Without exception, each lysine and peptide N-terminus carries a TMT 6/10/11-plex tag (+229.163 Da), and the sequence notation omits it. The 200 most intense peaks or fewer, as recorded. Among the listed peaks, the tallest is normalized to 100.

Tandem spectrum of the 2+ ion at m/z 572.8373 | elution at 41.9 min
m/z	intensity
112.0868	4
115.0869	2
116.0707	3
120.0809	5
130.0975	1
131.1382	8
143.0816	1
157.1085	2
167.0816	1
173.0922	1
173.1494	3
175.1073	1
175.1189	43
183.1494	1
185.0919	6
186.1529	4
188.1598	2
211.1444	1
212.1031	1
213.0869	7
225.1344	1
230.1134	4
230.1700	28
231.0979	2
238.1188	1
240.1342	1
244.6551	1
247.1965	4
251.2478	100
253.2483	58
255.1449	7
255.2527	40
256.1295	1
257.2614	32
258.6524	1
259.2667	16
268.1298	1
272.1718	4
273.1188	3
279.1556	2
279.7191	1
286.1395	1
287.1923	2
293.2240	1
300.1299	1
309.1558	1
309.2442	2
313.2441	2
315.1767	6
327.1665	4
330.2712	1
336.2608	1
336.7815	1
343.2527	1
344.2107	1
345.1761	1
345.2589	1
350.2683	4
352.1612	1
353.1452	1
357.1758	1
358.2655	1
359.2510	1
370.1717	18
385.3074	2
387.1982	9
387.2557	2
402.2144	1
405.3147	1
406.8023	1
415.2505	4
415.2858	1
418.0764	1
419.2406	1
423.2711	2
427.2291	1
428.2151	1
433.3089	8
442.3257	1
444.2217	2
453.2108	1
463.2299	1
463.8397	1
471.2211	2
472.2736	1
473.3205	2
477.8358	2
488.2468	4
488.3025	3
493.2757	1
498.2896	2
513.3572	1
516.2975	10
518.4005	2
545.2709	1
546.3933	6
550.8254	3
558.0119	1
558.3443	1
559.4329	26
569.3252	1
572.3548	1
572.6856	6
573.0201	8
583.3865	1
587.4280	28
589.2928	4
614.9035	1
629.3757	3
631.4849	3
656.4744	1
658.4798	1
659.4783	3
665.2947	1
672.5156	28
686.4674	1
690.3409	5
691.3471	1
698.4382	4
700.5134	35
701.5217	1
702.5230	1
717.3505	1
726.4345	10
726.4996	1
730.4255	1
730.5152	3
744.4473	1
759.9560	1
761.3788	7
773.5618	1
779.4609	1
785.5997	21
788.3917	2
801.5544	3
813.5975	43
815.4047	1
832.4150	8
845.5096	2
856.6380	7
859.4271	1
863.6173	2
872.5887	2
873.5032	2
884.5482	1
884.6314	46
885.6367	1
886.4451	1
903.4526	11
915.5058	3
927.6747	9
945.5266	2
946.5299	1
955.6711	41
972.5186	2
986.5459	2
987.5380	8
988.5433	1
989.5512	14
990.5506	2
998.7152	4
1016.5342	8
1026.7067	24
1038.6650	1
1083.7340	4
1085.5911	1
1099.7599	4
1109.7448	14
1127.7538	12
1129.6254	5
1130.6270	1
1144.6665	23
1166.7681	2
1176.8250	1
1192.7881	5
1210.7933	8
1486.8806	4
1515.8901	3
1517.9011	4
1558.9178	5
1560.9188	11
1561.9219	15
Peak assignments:
175.12,y1
272.17,y2
419.24,y3
629.38,y5
730.43,y6
287.19,b1
415.25,b2
516.30,b3
726.43,b5
873.50,b6
157.11,y1-H2O
255.14,y2-NH3
402.21,y3-NH3
498.29,b3-H2O
387.26,a2
488.30,a3
698.44,a5
845.51,a6
1144.67,precursor
112.09,imm(R-NH3)
120.08,imm(F)
230.17,tag ion
131.14,reporter
Call: GQTPLFPR
Reliability: probable
Alternatives: none found
Mods: only the fixed ones
Precursor mass error: -0.2 ppm
Matched intensity: 15%
Backbone bonds with an ion: 6 of 7
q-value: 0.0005
Residues the ladder does not order: P4-L5
Probably co-isolated: KLLAAATTTPDR (3+, m/z 572.68): y3 387.20, y4 488.25, y5 589.29, y6 690.34, b2 700.51, y7 761.38, b3 813.60, y8 832.42, b4 884.63, y9 903.45, b5 955.67, y10 1016.53, b6 1026.71, b7 1127.75, y11 1129.63

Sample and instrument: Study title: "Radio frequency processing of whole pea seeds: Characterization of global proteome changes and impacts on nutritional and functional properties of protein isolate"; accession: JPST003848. Organism of origin: Lathyrus oleraceus subsp. oleraceus. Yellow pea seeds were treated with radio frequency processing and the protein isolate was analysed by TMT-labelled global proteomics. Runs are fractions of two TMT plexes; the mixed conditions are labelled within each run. Proteins were digested with trypsin. Mass spectrometer used: Q Exactive.